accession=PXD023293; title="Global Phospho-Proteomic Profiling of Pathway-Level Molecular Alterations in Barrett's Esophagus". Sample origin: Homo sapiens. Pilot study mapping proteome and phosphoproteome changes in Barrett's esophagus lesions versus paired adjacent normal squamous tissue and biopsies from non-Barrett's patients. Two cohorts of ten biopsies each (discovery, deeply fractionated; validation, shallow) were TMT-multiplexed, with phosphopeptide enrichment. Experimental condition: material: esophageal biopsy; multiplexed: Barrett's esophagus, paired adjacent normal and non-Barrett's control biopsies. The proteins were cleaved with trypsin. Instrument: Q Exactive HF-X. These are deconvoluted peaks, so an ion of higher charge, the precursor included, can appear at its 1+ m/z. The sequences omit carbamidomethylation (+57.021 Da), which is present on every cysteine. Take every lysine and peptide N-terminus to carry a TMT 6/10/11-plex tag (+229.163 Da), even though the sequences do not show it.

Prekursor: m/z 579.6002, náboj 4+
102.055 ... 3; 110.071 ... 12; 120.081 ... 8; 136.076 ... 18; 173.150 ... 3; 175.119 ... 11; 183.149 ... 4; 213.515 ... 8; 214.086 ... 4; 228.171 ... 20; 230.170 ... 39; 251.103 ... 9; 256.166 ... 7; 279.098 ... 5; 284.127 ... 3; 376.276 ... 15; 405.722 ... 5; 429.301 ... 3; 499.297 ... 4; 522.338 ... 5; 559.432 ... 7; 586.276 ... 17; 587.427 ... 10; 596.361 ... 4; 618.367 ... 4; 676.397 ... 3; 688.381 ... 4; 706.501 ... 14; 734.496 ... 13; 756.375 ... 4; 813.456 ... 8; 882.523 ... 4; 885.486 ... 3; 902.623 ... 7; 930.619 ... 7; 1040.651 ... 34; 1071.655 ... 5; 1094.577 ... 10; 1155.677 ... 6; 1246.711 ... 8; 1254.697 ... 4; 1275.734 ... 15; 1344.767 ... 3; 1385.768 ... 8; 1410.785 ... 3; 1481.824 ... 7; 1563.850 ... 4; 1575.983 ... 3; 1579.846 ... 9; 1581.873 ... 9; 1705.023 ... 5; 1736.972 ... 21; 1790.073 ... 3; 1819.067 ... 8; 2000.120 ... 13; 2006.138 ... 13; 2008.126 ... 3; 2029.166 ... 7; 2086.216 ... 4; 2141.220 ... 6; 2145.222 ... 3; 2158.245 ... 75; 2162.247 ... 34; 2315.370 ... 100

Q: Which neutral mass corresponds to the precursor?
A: Multiplying (m/z − 1.00728) by 4 gives a neutral mass of 2314.372 Da.

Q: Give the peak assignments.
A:
376.28 → y1 +K
596.36 → y3 +GY
1040.65 → y5 +SK
1155.68 → y6 +N[Deamidated]
1385.77 → y8 +TE
587.43 → b1 +K
734.50 → b2 +F
930.62 → b4 +PV
1275.73 → b7 +TEN[Deamidated]
1344.77 → b8-H2O
559.43 → a1
706.50 → a2
902.62 → a4
2315.37 → parent
102.06 → Imm-E
120.08 → Imm-F
136.08 → Imm-Y
230.17 → cleaved tag

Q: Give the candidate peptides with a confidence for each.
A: KFPVTEN[Deamidated]SKGYK
Conf.: secure

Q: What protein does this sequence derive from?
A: Nicotinamide phosphoribosyltransferase (NAMPT, P43490), residues 331 to 342.